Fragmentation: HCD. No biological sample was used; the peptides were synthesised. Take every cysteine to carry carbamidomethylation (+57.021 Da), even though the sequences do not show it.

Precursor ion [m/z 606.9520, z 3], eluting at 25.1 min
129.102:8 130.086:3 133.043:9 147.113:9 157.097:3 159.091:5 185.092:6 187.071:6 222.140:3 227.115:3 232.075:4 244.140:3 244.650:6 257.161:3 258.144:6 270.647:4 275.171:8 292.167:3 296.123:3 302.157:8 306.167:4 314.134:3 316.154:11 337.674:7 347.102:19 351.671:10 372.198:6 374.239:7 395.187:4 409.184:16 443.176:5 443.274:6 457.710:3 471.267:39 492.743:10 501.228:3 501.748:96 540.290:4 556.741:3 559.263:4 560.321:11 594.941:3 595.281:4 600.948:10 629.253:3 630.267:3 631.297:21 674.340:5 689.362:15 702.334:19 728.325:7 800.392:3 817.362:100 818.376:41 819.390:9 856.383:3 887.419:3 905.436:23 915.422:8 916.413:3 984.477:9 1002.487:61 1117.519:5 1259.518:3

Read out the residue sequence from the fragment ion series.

The neutral mass is 1817.834 Da for the 3+ precursor at m/z 606.9520.

y series from the C-terminal end, starting value H2O + H+ (19.018):
y1 147.113: +128.095 = K
y2 275.171: +128.058 = Q
y3 374.239: +99.068 = V
y4 560.321: +186.082 = W
y5 689.362: +129.041 = E
y7 905.436: +216.074 = perhaps D + T, or E + S (order unknown)
y8 1002.487: +97.051 = P
y9 1117.519: +115.032 = D
Taking the last y ion from MH+ leaves 701.32 = a gap (residues unknown)

b ions read from the N-terminal end; the starting point is a proton (1.007):
b2 244.140: +243.133 = perhaps D + K, or R + S (order unknown)
b3 372.198: +128.058 = Q
b4 471.267: +99.069 = V
b5 631.297: +160.030 = C(+57.02)
b6 702.334: +71.037 = A
b7 817.362: +115.028 = D

These singly charged ions give only part of the sequence: <gap 243.133>QVCADP<gap 216.074>EWVQK.

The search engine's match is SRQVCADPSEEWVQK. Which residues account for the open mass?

SR weighs 243.133, for the gap of 243.133.
SE weighs 216.075, for the gap of 216.074.
The peptide's calculated mass is 1817.837 Da.

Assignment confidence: 99%
Annotated peaks: 817.36 is b7+, 501.75 is y8++, 1002.49 is y8+, 471.27 is b4+, 905.44 is y7+, 631.30 is b5+, 347.10 is CAD internal, 702.33 is b6+, 409.18 is b7++, 689.36 is y5+, 560.32 is y4+, 316.15 is b5++, 600.95 is p-H2O+++, 492.74 is y8-H2O++, 351.67 is b6++, 133.04 is Imm-C(cam), 984.48 is y8-H2O+, 147.11 is y1+, 275.17 is y2+, 129.10 is y1-H2O+, 374.24 is y3+, 728.33 is PSEEWV internal, 187.07 is AD internal, 372.20 is b3+, 258.14 is y2-NH3+, 185.09 is PS internal, 443.27 is a4+, 1117.52 is y9+, 674.34 is a6+, 443.18 is PSEE internal, 159.09 is Imm-W, 559.26 is y9++, 232.08 is CA internal, 887.42 is y7-H2O+, 629.25 is PSEEW internal, 257.16 is y2-H2O+, 457.71 is b8++, 130.09 is y1-NH3+, 244.14 is b2+, 800.39 is y6-H2O+, 227.12 is b2-NH3+, 157.10 is PS-CO internal, 501.23 is b9++, 630.27 is b11++, 314.13 is PSE internal, 556.74 is b10-H2O++, 296.12 is PSE-H2O internal